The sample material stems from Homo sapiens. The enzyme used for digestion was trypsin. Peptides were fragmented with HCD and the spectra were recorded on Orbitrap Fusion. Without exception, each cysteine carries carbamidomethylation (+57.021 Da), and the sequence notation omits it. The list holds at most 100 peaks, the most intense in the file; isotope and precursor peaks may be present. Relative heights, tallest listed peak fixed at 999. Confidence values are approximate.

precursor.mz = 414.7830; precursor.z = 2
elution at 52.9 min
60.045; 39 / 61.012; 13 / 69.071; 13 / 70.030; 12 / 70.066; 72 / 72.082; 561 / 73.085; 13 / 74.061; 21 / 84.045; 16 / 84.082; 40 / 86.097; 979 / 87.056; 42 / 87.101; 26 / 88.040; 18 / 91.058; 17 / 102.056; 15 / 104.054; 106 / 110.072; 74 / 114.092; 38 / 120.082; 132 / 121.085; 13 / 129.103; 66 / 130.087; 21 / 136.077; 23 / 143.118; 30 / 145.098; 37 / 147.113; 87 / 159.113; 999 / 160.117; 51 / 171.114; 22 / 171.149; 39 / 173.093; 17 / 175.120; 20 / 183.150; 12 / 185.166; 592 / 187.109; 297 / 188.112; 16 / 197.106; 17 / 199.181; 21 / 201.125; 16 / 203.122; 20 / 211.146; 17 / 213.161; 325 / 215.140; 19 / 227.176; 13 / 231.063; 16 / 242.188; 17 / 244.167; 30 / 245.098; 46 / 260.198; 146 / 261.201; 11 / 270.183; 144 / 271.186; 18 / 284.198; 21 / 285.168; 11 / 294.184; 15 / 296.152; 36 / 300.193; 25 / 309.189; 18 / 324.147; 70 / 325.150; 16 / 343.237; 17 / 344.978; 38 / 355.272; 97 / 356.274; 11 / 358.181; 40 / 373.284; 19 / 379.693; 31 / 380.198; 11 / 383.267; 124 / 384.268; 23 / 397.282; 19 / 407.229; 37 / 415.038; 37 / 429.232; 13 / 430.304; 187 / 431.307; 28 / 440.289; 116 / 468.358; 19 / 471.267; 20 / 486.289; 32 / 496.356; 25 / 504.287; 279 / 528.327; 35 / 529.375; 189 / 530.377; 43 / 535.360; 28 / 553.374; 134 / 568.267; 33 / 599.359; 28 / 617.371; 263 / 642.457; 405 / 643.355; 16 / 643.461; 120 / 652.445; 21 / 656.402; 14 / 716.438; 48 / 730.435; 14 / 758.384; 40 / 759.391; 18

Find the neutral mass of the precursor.
The neutral mass is 827.551 Da, from (m/z − 1.00728) × 2.

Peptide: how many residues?
8 residues.

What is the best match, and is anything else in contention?
SVIVGLIK 99%

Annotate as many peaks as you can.
- y1 +K, 147.113
- y2 +I, 260.198
- y3 +L, 373.284
- y4 +G, 430.304
- y5 +V, 529.375
- y6 +I, 642.457
- b2 +SV, 187.109
- b3 +I, 300.193
- y1-H2O, 129.103
- y1-NH3, 130.087
- y2-H2O, 242.188
- y3-H2O, 355.272
- a1, 60.045
- a2, 159.113
- internal-GL-CO, 143.118
- internal-GL, 171.114
- internal-VI-CO, 185.166
- internal-LI-CO, 199.181
- internal-VI, 213.161
- internal-LI, 227.176
- internal-IVG, 270.183
- internal-GLI, 284.198
- internal-IVGL, 383.267
- imm. V, 72.082
- imm. K-NH3, 84.082
- imm. L/I, 86.097
- imm. V isotope, 73.085
- imm. L/I isotope, 87.101
- a2 isotope, 160.117
- b2 isotope, 188.112
- y2 isotope, 261.201
- internal-IVG isotope, 271.186
- y3-H2O isotope, 356.274
- internal-IVGL isotope, 384.268
- y4 isotope, 431.307
- y5 isotope, 530.377
- y6 isotope, 643.461

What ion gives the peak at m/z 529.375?
m/z 529.375: y5, the last 5 residues (VGLIK), charge 1+.

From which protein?
Ubiquitin-conjugating enzyme E2 variant 3 (UEVLD, Q8IX04), residues 122 to 129.